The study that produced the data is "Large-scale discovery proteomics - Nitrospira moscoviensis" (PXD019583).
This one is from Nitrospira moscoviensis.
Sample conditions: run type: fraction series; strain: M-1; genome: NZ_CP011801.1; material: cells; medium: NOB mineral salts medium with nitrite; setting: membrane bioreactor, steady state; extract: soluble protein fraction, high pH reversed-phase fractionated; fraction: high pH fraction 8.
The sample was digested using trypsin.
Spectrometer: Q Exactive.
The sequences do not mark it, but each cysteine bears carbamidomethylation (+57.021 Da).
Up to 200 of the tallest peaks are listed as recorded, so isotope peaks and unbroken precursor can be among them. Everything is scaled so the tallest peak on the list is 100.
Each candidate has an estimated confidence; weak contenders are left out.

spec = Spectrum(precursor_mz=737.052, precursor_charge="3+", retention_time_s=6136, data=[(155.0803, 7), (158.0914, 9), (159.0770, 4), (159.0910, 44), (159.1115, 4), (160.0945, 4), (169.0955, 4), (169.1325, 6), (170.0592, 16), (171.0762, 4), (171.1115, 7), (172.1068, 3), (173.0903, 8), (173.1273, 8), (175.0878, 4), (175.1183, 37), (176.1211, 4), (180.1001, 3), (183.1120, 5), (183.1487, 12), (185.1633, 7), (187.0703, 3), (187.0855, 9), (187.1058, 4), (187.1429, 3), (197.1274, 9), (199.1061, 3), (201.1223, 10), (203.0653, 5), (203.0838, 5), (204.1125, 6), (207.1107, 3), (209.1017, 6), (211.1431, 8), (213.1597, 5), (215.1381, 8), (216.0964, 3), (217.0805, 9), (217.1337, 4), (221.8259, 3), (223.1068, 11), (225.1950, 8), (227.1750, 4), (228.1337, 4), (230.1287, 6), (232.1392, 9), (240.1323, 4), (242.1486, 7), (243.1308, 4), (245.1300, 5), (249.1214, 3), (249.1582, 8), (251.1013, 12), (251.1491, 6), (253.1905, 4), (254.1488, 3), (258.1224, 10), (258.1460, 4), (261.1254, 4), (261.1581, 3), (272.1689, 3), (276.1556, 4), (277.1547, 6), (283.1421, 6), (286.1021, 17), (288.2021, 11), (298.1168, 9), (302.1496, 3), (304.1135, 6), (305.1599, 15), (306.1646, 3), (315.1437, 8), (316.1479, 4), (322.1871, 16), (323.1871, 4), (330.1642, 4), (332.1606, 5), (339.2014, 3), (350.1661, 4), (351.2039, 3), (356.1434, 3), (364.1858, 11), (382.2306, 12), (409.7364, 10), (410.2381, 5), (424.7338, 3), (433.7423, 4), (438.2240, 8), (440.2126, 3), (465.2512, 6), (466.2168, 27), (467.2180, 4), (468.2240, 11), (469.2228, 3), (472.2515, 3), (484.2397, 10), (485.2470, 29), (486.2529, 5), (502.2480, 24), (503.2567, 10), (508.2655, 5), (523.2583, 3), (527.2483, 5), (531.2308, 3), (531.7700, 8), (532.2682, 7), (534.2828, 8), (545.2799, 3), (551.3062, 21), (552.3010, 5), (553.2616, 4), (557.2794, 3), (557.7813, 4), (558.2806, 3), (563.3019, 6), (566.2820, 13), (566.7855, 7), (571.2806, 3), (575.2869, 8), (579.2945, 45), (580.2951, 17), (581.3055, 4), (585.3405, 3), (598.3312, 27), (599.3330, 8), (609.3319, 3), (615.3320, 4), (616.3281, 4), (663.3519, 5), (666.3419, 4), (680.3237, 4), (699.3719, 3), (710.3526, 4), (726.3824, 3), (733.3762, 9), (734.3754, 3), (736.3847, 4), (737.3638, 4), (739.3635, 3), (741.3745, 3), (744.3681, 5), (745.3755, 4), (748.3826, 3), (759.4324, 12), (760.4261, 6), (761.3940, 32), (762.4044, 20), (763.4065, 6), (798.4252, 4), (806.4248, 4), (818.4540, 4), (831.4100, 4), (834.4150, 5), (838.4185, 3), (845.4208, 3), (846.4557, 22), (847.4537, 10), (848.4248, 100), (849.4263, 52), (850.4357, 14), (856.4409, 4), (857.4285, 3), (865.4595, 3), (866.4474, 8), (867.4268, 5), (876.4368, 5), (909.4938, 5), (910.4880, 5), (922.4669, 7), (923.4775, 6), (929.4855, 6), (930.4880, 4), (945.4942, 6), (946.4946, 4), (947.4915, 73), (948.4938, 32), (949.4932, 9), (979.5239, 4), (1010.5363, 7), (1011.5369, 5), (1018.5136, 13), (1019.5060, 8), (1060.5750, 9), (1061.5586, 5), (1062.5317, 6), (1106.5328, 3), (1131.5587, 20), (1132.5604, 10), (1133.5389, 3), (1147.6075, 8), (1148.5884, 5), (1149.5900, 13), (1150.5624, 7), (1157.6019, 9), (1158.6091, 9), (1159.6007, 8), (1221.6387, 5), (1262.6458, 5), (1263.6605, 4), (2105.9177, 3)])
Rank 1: AWAHLPGLTDSLVSYLYFR - firm, 99%
PTMs: none; Elemental formula: C106H153N25O27; Theoretical neutral mass: 2208.1368 Da; Backbone bonds with an ion: 14 of 18; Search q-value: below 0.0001; Observed mass: 2208.134 Da; Order not fixed by the main ion series: A1-W2, A3-H4, P6-G7, T9-D10
Ions assigned: 155.0803 is int. PG | 158.0914 is y1-NH3 | 159.0910 is immonium W | 159.1115 is int. VS-CO | 160.0945 is immonium W M+1 | 169.0955 is int. VS-H2O | 171.1115 is int. GL | 173.1273 is int. SL-CO | 175.1183 is y1 | 176.1211 is y1 M+1 | 183.1120 is int. SL-H2O | 183.1487 is int. LP-CO | 185.1633 is int. LV-CO | 187.1058 is int. VS | 187.1429 is int. LT-CO | 197.1274 is int. LT-H2O | 201.1223 is int. SL | 203.0653 is int. DS | 209.1017 is int. AH | 211.1431 is int. LP | 213.1597 is int. LV | 215.1381 is int. LT | 217.0805 is int. TD | 223.1068 is int. SY-CO | 230.1287 is a2 | 243.1308 is y3++ | 249.1582 is int. YL-CO | 251.1013 is int. SY | 251.1491 is int. HL | 258.1224 is b2 | 277.1547 is int. YL | 286.1021 is int. TDS-H2O | 304.1135 is int. TDS | 305.1599 is y2-NH3 | 306.1646 is y2-NH3 M+1 | 316.1479 is int. DSL | 322.1871 is y2 | 323.1871 is y2 M+1 | 330.1642 is int. LTD | 332.1606 is int. VSY-H2O | 350.1661 is int. VSY | 364.1858 is int. SYL | 438.2240 is a4 | 440.2126 is int. YLY | 465.2512 is b9-H2O++ | 466.2168 is b4 | 467.2180 is b4 M+1 | 468.2240 is y3-NH3 | 469.2228 is y3-NH3 M+1 | 484.2397 is int. PGLTD | 485.2470 is y3 | 486.2529 is y3 M+1 | 508.2655 is int. WAHL | 527.2483 is int. SYLY | 531.7700 is b10++ | 532.2682 is b10++ M+1 | 551.3062 is a5 | 566.2820 is b11-H2O++ | 566.7855 is b11-H2O++ M+1 | 575.2869 is b11++ | 579.2945 is b5 | 580.2951 is b5 M+1 | 581.3055 is y4-NH3 | 598.3312 is y4 | 599.3330 is y4 M+1 | 733.3762 is b7 | 734.3754 is b7 M+1 | 744.3681 is y5-NH3 | 745.3755 is y5-NH3 M+1 | 761.3940 is y5 | 762.4044 is y5 M+1 | 763.4065 is y5 M+2 | 846.4557 is b8 | 847.4537 is b8 M+1 | 848.4248 is y6 | 849.4263 is y6 M+1 | 850.4357 is y6 M+2 | 929.4855 is b9-H2O | 930.4880 is b9-H2O M+1 | 1060.5750 is y8 | 1062.5317 is b10 | 1131.5587 is b11-H2O | 1132.5604 is b11-H2O M+1 | 1147.6075 is y9 | 1262.6458 is b12